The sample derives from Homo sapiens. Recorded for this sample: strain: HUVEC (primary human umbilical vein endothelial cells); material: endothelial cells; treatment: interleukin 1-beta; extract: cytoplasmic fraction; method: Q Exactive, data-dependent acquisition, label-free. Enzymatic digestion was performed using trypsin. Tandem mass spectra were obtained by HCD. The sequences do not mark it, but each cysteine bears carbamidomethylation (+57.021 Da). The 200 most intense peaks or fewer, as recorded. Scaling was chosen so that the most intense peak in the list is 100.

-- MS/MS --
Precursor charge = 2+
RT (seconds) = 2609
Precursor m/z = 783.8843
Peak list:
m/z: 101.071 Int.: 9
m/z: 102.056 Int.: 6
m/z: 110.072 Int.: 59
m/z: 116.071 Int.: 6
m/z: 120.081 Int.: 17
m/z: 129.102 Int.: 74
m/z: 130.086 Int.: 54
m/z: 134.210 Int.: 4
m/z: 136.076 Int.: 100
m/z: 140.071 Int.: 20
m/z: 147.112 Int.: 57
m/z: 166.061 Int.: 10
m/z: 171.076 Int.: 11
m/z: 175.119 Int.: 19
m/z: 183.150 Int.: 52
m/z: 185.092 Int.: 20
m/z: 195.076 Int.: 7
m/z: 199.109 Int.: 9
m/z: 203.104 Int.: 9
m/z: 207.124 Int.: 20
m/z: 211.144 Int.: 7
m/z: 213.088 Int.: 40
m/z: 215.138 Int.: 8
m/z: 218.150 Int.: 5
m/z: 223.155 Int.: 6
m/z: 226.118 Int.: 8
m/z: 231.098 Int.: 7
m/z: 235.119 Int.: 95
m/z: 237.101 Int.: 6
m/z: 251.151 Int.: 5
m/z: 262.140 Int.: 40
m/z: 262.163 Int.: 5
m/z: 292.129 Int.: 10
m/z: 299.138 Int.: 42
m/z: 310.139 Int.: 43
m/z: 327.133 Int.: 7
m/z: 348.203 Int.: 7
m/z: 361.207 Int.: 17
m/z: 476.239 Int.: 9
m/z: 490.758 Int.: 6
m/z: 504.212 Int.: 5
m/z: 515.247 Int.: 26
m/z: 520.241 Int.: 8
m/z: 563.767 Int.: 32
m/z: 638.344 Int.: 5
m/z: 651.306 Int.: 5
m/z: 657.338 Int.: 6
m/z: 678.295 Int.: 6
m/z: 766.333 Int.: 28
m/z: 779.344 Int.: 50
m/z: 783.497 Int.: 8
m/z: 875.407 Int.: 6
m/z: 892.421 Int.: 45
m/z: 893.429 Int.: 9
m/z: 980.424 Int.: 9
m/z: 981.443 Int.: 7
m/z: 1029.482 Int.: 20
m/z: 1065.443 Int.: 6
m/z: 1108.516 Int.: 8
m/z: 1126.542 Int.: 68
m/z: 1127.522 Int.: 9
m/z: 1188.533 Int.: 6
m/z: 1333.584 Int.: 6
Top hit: ETPLPHLTSDDVDK (99%)
Molecular formula: C67H107N17O26 | Mass error: -2.1 ppm | Share of listed intensity explained: 69% | From protein: Transcriptional regulator ERG (ERG, P11308) | Order not fixed by the main ion series: E1-T2, P3-L4, S9-D10
Interpreted peaks:
- PH internal, 235.12
- y1-H2O, 129.10
- y10, 1126.54
- imm H, 110.07
- y1, 147.11
- y1-NH3, 130.09
- PL-CO internal, 183.15
- y7, 779.34
- y8, 892.42
- b3-H2O, 310.14
- y2, 262.14
- b2-H2O, 213.09
- y10 2+, 563.77
- y9 2+, 515.25
- PH-CO internal, 207.12
- y9, 1029.48
- y3, 361.21
- y8 isotope, 893.43
- a2, 203.10
- TP internal, 199.11
- y4, 476.24
- LT internal, 215.14
- y10-H2O, 1108.52
- b2, 231.10
- PL internal, 211.14
- LPH internal, 348.20
- b11-H2O, 1188.53
- y8-NH3, 875.41
- b6-H2O, 657.34
- a1, 102.06
- HL-CO internal, 223.16
- y6, 678.30
- PHLTSD internal, 651.31
- HL internal, 251.15